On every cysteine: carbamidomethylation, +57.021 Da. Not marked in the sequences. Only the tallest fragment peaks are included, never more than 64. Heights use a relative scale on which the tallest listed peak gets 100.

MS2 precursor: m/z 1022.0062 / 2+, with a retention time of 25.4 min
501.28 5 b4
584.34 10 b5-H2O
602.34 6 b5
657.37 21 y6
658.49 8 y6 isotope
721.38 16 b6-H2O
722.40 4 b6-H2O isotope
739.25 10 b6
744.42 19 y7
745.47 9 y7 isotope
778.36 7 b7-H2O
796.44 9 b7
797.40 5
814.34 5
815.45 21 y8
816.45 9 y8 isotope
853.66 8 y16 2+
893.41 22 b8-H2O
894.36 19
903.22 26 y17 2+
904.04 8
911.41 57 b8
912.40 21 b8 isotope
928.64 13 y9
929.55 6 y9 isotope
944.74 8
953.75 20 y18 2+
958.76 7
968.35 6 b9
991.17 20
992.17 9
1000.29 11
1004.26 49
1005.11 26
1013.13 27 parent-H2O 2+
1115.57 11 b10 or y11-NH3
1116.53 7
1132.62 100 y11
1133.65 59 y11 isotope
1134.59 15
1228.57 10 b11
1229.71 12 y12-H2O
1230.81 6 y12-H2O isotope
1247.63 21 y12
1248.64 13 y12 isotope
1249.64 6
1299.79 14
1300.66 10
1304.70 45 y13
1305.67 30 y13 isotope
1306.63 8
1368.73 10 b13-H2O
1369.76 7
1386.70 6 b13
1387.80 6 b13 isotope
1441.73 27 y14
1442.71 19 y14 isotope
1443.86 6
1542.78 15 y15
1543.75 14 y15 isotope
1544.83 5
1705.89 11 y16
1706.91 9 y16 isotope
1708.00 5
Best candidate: HTVYTHGN[+0.9840]GFIASPANTVR
Confidence in the match: high, 99%
Could also be: none in contention
Mods: deamidation on N8
Precursor mass error: +0.4 ppm
Matched intensity: 76%
Bond coverage: 13 of 18
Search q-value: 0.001
From protein: UPF0182 protein Rv3193c (Rv3193c, P9WFL3)
Species: Mycobacterium tuberculosis
Measured neutral mass: 2041.998 Da
Order taken from the database: P14-R19

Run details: The sample originates from Mycobacterium tuberculosis variant bovis BCG. The digesting enzyme was trypsin. Data were collected on LTQ Orbitrap Velos Pro. Fragment masses are of low resolution, good to about 0.5 m/z.